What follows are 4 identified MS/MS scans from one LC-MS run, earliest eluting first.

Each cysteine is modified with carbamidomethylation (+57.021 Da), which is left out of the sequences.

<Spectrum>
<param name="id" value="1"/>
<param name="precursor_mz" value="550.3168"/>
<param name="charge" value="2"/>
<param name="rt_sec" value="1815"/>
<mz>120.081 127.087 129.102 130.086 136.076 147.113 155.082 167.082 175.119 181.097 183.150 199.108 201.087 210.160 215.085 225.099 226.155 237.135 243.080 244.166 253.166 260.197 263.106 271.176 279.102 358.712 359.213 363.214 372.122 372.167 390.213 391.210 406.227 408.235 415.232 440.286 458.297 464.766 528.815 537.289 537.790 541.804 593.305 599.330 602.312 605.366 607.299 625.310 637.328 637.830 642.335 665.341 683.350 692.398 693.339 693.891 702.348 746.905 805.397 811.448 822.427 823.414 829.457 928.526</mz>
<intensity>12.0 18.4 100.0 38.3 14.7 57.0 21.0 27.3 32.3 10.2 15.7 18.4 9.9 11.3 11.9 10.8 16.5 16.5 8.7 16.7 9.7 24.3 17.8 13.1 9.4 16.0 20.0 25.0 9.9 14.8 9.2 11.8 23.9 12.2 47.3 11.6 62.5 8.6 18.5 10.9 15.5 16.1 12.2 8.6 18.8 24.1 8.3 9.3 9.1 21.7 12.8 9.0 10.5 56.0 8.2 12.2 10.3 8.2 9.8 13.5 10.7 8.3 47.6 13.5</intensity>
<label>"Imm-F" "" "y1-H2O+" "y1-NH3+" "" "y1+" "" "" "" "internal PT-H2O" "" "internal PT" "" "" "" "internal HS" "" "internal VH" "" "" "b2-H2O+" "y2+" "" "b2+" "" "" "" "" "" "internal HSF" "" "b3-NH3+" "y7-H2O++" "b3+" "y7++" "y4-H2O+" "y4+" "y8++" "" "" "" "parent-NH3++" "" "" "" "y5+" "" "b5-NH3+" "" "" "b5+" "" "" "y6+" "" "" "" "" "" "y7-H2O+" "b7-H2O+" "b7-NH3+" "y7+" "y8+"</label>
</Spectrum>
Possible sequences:
* [Carbamyl]-KVHSFPTLK | 99%
Modified residues: carbamylation on the N-terminus | Mass error: +0.4 ppm | Bonds covered: 7 of 8 | Order not shown by the fragments: P6-T7

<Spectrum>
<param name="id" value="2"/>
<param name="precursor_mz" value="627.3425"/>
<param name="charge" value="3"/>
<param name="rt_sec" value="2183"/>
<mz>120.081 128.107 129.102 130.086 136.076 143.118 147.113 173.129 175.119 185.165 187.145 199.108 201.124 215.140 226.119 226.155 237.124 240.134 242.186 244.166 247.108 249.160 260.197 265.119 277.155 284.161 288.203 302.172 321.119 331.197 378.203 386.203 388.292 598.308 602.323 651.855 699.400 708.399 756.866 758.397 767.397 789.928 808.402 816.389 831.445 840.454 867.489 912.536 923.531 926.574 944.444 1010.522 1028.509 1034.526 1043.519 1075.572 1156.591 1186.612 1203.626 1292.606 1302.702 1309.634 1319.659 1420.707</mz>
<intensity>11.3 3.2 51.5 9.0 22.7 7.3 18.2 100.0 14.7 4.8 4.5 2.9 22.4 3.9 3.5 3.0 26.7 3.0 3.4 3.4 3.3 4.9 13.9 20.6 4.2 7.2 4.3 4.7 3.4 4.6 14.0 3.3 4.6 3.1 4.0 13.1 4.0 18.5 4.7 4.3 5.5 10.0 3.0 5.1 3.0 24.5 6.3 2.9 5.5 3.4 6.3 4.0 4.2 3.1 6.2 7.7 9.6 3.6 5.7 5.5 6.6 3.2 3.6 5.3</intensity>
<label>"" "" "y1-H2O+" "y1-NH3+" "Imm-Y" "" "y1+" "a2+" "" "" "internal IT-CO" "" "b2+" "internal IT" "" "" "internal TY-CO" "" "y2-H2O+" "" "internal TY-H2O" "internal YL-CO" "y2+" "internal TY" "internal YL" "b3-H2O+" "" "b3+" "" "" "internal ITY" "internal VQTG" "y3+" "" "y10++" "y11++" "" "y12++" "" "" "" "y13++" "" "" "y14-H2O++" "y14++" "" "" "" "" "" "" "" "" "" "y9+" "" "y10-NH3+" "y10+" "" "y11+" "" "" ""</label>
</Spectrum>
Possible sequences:
* SITYLVQTGRDEEKLK | 99%
Modified residues: none | Mass error: +0.3 ppm | Bonds covered: 9 of 15 | Order not shown by the fragments: S1-I2, T8-E13

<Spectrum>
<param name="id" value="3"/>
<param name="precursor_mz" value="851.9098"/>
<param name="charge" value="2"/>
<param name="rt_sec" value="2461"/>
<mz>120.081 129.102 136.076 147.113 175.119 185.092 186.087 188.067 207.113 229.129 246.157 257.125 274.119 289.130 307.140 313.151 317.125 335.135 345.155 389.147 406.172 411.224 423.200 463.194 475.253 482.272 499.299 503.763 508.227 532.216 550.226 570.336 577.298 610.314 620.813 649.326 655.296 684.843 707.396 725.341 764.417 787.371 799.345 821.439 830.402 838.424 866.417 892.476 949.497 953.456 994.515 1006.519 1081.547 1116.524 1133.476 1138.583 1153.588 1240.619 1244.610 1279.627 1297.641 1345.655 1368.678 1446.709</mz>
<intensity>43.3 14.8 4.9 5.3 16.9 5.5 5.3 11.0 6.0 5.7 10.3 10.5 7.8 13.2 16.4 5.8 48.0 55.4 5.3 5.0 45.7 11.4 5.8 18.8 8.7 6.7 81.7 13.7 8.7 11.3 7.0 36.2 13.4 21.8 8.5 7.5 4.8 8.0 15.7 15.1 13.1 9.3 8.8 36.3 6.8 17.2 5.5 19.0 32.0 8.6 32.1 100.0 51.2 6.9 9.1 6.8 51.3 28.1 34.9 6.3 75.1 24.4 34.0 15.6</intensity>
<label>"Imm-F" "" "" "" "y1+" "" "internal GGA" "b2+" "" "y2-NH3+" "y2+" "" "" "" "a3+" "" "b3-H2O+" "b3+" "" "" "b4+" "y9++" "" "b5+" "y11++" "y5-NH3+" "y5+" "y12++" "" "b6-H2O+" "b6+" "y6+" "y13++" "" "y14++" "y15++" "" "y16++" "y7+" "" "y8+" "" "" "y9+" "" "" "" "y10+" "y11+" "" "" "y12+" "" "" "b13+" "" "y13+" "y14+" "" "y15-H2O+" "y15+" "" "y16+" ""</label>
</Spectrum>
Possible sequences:
* [Carbamyl]-GSFAGSFGGAGGHAPGVAR | 99%
Modified residues: carbamylation on the N-terminus | Mass error: +4.6 ppm | Bonds covered: 15 of 18 | Order not shown by the fragments: G1-S2, P15-V17

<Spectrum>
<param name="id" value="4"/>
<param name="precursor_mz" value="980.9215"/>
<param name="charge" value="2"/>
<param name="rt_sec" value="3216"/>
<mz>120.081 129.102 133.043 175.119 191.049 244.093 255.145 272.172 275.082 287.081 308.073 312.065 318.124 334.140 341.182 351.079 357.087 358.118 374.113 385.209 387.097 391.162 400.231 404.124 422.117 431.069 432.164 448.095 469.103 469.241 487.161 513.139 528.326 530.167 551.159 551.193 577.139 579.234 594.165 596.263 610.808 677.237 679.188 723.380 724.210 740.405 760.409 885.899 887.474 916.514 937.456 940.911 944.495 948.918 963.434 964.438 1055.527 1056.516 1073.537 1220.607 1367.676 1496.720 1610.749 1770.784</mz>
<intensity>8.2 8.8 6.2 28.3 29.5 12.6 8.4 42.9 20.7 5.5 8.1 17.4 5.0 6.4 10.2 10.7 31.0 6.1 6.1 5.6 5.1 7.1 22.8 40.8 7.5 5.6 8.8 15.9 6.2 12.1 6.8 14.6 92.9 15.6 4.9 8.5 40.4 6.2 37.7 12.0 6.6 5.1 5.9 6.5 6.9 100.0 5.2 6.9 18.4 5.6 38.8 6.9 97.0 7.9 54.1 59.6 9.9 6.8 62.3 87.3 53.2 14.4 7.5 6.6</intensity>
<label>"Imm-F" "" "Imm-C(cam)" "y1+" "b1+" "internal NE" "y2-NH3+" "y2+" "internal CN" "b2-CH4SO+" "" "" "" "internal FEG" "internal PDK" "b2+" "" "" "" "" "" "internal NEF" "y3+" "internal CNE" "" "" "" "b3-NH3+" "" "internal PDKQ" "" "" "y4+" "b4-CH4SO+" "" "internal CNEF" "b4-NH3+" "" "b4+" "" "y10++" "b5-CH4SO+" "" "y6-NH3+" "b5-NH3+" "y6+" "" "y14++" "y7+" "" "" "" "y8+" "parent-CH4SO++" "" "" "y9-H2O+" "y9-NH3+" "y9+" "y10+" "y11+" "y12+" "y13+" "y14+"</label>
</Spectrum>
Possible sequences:
* [Carbamyl]-M[Oxidation]CNEFFEGFPDKQPR | 99%
Modified residues: carbamylation on the N-terminus and oxidation on M1 | Mass error: +2.1 ppm | Bonds covered: 13 of 14 | Order not shown by the fragments: P10-D11

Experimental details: The origin of the sample is Homo sapiens. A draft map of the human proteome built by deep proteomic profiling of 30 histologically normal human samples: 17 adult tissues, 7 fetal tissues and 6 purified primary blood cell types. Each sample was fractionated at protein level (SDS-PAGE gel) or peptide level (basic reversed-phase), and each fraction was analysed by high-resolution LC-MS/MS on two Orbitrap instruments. The sample: clinical group: histologically normal; time: adult; material: natural killer cells; extract: basic reversed-phase peptide fractionation; method: basic reversed-phase fractionation, LTQ Orbitrap Elite; fraction: 07. Fragmented using HCD.